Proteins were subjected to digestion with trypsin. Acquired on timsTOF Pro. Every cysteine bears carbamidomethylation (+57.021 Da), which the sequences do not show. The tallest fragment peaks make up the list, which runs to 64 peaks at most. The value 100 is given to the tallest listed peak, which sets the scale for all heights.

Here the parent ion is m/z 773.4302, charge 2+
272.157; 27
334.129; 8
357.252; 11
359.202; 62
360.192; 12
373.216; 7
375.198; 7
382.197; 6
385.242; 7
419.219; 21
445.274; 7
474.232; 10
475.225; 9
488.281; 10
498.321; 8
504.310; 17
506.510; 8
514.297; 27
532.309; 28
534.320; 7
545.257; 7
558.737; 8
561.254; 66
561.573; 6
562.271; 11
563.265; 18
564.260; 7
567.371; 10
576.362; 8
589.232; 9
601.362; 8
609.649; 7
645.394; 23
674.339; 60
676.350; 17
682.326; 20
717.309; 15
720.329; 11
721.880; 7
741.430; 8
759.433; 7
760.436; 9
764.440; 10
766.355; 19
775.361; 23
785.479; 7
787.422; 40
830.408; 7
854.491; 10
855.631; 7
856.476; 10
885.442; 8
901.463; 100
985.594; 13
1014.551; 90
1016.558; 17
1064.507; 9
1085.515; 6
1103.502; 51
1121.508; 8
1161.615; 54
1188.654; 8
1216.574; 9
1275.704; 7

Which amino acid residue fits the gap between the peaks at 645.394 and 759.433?
With a residue mass of 114.043, asparagine (N) matches the gap of 114.039.

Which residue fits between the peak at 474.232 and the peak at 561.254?
Observed 87.022, residue mass 87.032, matched to serine (S).

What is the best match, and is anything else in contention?
LSALFINLISDPSR
ID confidence: confident, 99%
Alternative assignments: -

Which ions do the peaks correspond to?
m/z 359.202: y3
m/z 474.232: y4
m/z 561.254: y5
m/z 674.339: y6
m/z 787.422: y7
m/z 901.463: y8
m/z 1014.551: y9
m/z 1161.615: y10
m/z 272.157: b3
m/z 385.242: b4
m/z 532.309: b5
m/z 645.394: b6
m/z 759.433: b7
m/z 985.594: b9
m/z 514.297: b5-H2O
m/z 741.430: b7-H2O
m/z 504.310: a5
m/z 375.198: internal FIN
m/z 445.274: internal ALFI
m/z 488.281: internal LFIN

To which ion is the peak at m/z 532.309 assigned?
The peak at m/z 532.309 is the ion b5, which here means the first 5 residues (LSALF), charge 1+.